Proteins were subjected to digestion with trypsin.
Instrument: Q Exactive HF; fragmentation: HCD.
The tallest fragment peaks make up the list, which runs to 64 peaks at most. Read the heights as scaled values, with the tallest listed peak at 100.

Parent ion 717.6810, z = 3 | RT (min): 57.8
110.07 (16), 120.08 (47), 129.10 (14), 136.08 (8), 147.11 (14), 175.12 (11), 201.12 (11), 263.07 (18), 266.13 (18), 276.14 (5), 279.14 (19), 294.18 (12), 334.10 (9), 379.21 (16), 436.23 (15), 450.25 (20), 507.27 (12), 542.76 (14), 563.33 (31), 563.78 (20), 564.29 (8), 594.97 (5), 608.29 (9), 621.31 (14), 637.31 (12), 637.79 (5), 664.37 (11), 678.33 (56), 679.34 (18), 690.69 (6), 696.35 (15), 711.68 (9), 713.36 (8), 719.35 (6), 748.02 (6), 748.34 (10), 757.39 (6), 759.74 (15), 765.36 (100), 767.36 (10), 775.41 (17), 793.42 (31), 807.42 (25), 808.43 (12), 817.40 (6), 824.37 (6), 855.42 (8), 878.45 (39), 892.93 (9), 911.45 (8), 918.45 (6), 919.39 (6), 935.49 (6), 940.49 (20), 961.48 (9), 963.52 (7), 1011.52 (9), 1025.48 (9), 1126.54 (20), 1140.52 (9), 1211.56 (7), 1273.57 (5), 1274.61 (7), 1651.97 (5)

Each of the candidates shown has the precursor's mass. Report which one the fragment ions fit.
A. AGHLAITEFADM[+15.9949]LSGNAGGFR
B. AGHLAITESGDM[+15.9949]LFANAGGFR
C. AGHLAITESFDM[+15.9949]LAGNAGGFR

AGHLAITEFADM[+15.9949]LSGNAGGFR, listed as A. Per candidate, the matched b and y ions number 22 for A, 10 for B and 11 for C.

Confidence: secure
Fragment annotation:
y1: 175.12
y4: 436.23
y5: 507.27
y6: 621.31
y7: 678.33
y8: 765.36
y9: 878.45
y10: 1025.48
y11: 1140.52
y12: 1211.56
b3: 266.13
b4: 379.21
b5: 450.25
b6: 563.33
b7: 664.37
b8: 793.42
b9: 940.49
b10: 1011.52
b11: 1126.54
b11(2+): 563.78
b12: 1273.57
b12(2+): 637.31
y8-NH3: 748.34
y10-CH4SO: 961.48
b8-H2O: 775.41
precursor-H2O(3+): 711.68
internal-LS: 201.12
internal-DM[+15.9949]: 263.07
internal-ADM[+15.9949]: 334.10
imm H: 110.07
imm F: 120.08